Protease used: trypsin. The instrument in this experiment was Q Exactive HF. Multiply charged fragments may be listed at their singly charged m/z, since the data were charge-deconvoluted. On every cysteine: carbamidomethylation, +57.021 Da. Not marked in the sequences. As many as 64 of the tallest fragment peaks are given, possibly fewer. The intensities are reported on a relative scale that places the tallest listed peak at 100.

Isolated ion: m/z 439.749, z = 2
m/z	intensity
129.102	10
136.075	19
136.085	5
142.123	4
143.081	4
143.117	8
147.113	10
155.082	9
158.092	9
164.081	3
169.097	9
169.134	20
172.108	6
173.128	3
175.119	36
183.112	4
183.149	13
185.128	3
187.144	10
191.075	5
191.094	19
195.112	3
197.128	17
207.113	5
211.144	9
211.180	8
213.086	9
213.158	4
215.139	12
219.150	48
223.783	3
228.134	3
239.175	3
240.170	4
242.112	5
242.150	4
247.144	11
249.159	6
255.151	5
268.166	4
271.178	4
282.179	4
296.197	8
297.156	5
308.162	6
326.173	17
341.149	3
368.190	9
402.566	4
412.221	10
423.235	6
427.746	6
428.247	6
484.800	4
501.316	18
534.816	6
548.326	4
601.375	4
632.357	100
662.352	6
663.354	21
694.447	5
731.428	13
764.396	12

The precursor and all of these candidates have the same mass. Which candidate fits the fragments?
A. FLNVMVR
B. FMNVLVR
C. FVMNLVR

Candidate C, FVMNLVR. How many b and y ions does each candidate match? 2 for A, 2 for B and 5 for C.

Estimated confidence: 90%
Peak labels: 158.092: y(1)-NH3, 175.119: y(1), 219.150: a(2), 247.144: b(2), 501.316: y(4), 632.357: y(5), 731.428: y(6)